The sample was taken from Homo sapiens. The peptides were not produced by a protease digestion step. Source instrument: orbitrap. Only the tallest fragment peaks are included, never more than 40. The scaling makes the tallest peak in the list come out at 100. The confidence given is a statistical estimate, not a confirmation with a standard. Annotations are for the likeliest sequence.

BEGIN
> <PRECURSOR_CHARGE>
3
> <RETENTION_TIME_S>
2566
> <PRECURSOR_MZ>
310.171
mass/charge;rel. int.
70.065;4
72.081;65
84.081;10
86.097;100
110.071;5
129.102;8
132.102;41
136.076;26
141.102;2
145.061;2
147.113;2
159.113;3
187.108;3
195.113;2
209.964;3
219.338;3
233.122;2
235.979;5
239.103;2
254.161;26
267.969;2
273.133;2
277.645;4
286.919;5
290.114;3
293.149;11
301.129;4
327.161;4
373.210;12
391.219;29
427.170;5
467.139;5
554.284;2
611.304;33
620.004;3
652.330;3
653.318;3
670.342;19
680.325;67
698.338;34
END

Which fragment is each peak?
70.065 (P immonium) | 72.081 (V immonium) | 86.097 (L/I immonium) | 110.071 (H immonium) | 132.102 (y(1)) | 136.076 (Y immonium) | 145.061 (int(GS)) | 187.108 (b(3)-H2O^2+) | 254.161 (b(2)) | 273.133 (int(HY-CO)) | 277.645 (b(4)^2+) | 301.129 (int(HY)) | 373.210 (b(3)-H2O) | 391.219 (b(3)) | 554.284 (b(4)) | 611.304 (b(5)) | 670.342 (a(6)) | 680.325 (b(6)-H2O) | 698.338 (b(6))

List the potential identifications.
  RPHYGSVL, high

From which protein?
Ras GTPase-activating-like protein IQGAP1 (IQGAP1, P46940), residues 14 to 21.